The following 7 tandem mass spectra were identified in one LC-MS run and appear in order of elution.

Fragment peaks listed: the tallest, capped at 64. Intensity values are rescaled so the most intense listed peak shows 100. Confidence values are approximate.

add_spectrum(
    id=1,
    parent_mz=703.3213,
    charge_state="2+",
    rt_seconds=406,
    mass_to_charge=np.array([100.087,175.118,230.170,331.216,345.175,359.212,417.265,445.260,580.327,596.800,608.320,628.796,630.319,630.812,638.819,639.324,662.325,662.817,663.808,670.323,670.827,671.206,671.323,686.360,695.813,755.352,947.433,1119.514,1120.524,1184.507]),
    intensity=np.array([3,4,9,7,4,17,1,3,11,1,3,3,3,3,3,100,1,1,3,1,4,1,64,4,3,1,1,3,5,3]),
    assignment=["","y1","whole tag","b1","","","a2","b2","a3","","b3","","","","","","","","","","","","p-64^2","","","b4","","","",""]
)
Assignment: (+229.16)-TNYM(+15.99)SGGQM(+15.99)R (90%)

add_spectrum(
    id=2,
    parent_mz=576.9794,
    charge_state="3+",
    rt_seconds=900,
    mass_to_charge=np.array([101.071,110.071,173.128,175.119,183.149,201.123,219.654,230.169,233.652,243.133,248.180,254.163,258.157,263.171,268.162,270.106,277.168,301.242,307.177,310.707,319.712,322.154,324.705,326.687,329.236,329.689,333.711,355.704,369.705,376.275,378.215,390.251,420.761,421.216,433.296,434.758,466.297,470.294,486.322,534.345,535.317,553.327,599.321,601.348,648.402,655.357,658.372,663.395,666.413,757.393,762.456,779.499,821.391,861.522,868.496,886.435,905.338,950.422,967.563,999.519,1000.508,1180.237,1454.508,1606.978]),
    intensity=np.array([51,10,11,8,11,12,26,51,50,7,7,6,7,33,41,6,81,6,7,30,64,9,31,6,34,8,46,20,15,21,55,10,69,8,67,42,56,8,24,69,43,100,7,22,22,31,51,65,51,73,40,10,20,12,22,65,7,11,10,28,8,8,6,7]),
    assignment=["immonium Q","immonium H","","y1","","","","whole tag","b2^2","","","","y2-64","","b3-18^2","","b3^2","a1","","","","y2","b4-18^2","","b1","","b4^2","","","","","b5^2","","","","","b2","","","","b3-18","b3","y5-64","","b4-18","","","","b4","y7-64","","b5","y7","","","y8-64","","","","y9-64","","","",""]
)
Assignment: (+229.16)-VHSILEGTNQVM(+15.99)R (99%)

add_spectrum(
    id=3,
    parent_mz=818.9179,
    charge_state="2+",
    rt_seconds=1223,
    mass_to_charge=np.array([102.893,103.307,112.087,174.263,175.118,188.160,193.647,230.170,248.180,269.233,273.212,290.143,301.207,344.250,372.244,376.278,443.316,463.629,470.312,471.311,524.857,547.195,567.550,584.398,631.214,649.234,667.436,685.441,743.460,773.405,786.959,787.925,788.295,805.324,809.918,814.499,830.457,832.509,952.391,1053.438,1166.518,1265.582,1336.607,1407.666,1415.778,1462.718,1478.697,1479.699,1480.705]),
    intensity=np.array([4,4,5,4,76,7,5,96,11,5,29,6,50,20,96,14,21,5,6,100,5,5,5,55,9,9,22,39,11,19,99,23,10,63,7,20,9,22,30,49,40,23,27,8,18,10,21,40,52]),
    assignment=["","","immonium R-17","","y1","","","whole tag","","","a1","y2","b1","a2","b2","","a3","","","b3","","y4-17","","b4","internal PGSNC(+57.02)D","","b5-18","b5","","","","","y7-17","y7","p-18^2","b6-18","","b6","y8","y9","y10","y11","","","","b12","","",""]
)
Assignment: (+229.16)-AAVITFPGSNC(+57.02)DR (99%)

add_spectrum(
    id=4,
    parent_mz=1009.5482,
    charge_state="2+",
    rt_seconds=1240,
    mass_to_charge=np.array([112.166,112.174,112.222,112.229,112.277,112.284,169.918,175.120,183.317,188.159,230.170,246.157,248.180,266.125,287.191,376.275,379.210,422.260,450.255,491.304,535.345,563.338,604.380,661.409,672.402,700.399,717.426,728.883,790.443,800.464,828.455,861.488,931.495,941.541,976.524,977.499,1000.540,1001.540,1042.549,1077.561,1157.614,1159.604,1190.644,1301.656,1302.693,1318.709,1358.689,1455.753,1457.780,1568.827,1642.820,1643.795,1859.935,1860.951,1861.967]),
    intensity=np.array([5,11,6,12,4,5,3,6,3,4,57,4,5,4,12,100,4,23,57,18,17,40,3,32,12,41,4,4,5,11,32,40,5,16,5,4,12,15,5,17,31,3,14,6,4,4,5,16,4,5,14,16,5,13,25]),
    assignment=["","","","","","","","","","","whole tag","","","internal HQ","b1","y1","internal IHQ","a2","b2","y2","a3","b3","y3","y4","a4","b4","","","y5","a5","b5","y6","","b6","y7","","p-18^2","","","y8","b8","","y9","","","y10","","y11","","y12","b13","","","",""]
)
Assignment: (+229.16)-GYIHQLTDAEGLDK(+229.16) (99%)

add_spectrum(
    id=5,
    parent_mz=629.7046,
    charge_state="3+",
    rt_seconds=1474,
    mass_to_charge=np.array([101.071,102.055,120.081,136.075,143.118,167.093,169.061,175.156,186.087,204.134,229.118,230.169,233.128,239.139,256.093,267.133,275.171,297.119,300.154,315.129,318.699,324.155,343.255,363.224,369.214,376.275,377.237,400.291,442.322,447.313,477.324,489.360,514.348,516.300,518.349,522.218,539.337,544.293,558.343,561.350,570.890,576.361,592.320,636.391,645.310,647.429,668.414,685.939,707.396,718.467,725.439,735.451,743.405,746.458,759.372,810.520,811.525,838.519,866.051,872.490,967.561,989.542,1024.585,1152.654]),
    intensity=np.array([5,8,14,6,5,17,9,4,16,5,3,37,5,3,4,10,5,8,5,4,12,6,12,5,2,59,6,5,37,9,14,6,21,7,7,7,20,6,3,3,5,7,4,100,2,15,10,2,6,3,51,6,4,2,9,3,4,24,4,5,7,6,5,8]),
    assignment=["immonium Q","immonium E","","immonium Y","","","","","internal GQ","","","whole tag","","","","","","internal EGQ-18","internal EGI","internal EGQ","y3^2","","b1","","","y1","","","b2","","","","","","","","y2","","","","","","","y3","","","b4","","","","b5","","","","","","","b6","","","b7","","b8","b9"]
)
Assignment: (+229.16)-LVPEGIEGQVPYK(+229.16) (99%)

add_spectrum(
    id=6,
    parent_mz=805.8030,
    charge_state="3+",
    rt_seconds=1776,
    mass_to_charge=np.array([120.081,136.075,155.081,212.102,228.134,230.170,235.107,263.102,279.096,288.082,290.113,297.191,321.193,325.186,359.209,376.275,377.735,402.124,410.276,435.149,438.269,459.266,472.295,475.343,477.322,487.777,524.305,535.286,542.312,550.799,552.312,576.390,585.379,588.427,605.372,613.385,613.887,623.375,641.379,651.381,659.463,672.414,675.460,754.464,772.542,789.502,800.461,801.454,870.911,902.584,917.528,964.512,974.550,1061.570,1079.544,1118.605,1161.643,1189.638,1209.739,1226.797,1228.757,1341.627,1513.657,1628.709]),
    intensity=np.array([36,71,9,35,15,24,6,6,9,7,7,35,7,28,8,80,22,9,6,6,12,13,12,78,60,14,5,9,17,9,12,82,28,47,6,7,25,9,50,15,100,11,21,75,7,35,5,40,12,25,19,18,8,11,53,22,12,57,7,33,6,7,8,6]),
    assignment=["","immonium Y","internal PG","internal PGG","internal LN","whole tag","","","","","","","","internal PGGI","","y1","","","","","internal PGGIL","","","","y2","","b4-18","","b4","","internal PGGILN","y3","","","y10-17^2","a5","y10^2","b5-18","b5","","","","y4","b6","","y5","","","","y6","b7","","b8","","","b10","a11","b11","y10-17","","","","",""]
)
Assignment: (+229.16)-GPASVLYGSGAPGGILNVVTK(+229.16) (99%)

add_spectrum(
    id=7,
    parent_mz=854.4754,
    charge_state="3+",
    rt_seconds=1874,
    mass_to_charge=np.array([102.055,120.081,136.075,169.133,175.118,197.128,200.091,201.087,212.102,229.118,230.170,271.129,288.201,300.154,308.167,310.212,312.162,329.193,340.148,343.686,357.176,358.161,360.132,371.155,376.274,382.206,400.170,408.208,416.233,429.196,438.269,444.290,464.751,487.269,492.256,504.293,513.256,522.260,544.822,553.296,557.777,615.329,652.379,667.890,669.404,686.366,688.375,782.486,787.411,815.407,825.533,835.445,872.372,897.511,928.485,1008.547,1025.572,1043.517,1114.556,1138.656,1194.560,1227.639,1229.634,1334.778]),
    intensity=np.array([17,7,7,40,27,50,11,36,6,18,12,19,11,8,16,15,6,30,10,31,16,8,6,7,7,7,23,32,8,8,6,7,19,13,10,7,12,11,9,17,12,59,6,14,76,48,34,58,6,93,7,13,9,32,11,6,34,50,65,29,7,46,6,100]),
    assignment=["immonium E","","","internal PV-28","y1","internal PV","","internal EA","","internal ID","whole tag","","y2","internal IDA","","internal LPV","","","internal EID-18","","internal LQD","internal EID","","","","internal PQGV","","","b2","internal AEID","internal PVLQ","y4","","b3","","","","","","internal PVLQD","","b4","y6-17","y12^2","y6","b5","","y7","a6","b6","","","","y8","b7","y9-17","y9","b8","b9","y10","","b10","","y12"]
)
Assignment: (+229.16)-GEAQAEIDALPVLQDLPQGVIR (99%)

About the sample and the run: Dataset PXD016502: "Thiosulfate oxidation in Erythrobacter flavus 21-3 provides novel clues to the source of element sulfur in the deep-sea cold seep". The sample analysed here came from Qipengyuania flava. The study asks how the cold-seep bacterium Erythrobacter flavus 21-3, which lacks the Sox complex, oxidises thiosulfate and makes zero-valent sulfur. TMT proteomics compared cells grown in 2216E medium with or without 40 mM thiosulfate, harvested at 18 h and 36 h, in three biological replicates. Candidate genes were then tested with knockout mutants. Cells lysed in 8 M urea with sonication, reduced, alkylated and digested with trypsin; TMT labelled; high-pH reversed-phase fractionation into 18 fractions; nanoLC-MS/MS on a Q Exactive Plus with an EASY-nLC 1000. Conditions of this sample: strain: 21-3; genome: CP032228; material: cells; genotype: wild type; medium: 2216E marine broth in artificial seawater. Digestion of the proteins employed trypsin. MS/MS on Q Exactive Plus, fragmentation by HCD.